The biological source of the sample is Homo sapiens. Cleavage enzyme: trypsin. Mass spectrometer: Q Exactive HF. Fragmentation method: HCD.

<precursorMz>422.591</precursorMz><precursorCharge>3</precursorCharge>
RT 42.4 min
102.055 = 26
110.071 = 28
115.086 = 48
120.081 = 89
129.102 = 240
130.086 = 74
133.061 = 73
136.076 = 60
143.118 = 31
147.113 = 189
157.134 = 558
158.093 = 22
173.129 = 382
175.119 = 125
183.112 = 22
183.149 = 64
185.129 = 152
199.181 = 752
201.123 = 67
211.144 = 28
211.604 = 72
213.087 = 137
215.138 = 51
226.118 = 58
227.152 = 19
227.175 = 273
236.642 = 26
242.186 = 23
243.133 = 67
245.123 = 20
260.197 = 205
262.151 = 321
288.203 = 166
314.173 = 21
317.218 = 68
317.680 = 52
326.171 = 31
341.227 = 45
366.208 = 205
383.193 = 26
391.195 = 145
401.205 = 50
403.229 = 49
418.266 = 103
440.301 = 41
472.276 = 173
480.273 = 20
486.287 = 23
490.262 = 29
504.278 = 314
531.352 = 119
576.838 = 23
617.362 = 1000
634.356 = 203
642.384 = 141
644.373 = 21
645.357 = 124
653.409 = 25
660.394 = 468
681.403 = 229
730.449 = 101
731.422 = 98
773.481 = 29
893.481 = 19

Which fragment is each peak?
147.113 y1, 260.197 y2, 472.276 y4, 236.642 y4++, 642.384 y6, 576.838 y11++, 185.129 b2, 341.227 b3, 440.301 b4, 681.403 b7, 129.102 y1-H2O, 130.086 y1-NH3, 242.186 y2-H2O, 157.134 a2, 653.409 a7, 326.171 LPD internal, 383.193 GLPD internal

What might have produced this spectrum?
  LARVPSGLPDLK | almost certain, 99%